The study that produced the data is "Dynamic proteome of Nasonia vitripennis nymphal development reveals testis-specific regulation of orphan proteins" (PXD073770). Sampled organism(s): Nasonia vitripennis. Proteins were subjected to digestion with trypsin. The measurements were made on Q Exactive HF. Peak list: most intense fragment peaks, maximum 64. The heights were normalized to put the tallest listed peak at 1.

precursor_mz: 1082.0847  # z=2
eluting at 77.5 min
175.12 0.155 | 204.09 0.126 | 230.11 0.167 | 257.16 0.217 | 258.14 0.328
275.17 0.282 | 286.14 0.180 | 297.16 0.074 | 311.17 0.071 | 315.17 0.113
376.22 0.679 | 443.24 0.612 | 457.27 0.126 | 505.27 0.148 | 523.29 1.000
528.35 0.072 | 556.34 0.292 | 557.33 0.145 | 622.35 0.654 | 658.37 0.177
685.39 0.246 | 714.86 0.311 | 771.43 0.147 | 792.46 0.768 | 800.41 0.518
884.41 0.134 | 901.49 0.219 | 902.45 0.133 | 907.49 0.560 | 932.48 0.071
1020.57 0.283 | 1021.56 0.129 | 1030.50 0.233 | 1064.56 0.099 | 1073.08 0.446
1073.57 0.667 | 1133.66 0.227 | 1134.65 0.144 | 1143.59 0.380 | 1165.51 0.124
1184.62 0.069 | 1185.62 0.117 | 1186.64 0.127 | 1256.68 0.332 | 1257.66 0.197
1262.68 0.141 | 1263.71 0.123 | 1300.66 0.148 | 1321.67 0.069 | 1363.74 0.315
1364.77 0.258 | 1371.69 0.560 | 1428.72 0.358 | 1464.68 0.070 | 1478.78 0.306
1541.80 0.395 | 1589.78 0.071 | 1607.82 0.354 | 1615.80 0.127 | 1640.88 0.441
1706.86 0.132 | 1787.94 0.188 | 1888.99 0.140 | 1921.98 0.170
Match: KLGGTVEDTELIDGIVFTQK
Certainty: 0.99
Calculated mass: 2162.1471 Da
Explained intensity: 77%
Backbone bonds with an ion: 15 of 19
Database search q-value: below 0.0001
Organism: Nasonia vitripennis
Residues the ladder does not order: K1-L2, G3-T5, Q19-K20
Assigned peaks: int. TQ 230.11, y2-H2O 257.16, y2-NH3 258.14, y2 275.17, int. IDG 286.14, int. GGTV 315.17, y3 376.22, b5 457.27, y4-H2O 505.27, y4 523.29, a6 528.35, b6 556.34, y5 622.35, b7 685.39, b14^2 714.86, y7 792.46, b8 800.41, y8 907.49, y9 1020.57, b10 1030.50, precursor-H2O^2 1073.08, precursor-NH3^2 1073.57, y10 1133.66, b11 1143.59, b12 1256.68, y11 1262.68, y12 1363.74, b13 1371.69, b14 1428.72, y13 1478.78, b15 1541.80, y14-H2O 1589.78, y14 1607.82, b16 1640.88, y15 1706.86, b17 1787.94, b18 1888.99, y18 1921.98